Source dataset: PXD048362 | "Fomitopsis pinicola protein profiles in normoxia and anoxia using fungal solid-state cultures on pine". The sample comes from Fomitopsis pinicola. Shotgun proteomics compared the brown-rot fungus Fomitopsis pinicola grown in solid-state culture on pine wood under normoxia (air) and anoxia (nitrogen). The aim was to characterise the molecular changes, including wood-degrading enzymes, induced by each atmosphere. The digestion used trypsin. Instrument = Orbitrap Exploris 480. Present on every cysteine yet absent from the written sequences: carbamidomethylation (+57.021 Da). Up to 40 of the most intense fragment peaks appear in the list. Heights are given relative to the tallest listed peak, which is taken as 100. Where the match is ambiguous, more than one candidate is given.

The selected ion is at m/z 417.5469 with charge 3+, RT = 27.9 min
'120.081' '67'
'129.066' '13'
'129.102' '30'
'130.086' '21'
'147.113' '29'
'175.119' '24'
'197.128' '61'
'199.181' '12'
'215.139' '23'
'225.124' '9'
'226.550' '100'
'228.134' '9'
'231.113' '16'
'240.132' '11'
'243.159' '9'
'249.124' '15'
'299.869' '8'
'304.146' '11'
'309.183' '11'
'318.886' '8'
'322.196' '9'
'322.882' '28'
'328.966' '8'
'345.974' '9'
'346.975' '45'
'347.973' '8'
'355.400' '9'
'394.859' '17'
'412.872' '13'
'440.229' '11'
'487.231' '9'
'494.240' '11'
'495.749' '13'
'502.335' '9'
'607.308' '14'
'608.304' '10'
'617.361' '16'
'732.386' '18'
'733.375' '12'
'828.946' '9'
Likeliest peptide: ELEFDDQKVK
Reliability: high
Molecular formula: C55H87N13O20
Mass error: -0.1 ppm
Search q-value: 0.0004
Neutral mass: 1249.619 Da
Order not fixed by the main ion series: E1-E3, Q7-V9
Ions assigned:
'120.081' '67' <immonium F>
'129.066' '13' <unknown>
'129.102' '30' <y1-H2O>
'130.086' '21' <y1-NH3>
'147.113' '29' <y1>
'175.119' '24' <unknown>
'197.128' '61' <unknown>
'199.181' '12' <unknown>
'215.139' '23' <a2>
'225.124' '9' <b2-H2O>
'226.550' '100' <unknown>
'228.134' '9' <unknown>
'231.113' '16' <unknown>
'240.132' '11' <unknown>
'243.159' '9' <y4-NH3^2>
'249.124' '15' <unknown>
'299.869' '8' <unknown>
'304.146' '11' <unknown>
'309.183' '11' <y5^2>
'318.886' '8' <unknown>
'322.196' '9' <unknown>
'322.882' '28' <unknown>
'328.966' '8' <unknown>
'345.974' '9' <unknown>
'346.975' '45' <unknown>
'347.973' '8' <unknown>
'355.400' '9' <unknown>
'394.859' '17' <unknown>
'412.872' '13' <unknown>
'440.229' '11' <y7^2>
'487.231' '9' <unknown>
'494.240' '11' <unknown>
'495.749' '13' <y8-H2O^2>
'502.335' '9' <y4>
'607.308' '14' <unknown>
'608.304' '10' <unknown>
'617.361' '16' <y5>
'732.386' '18' <y6>
'733.375' '12' <unknown>
'828.946' '9' <unknown>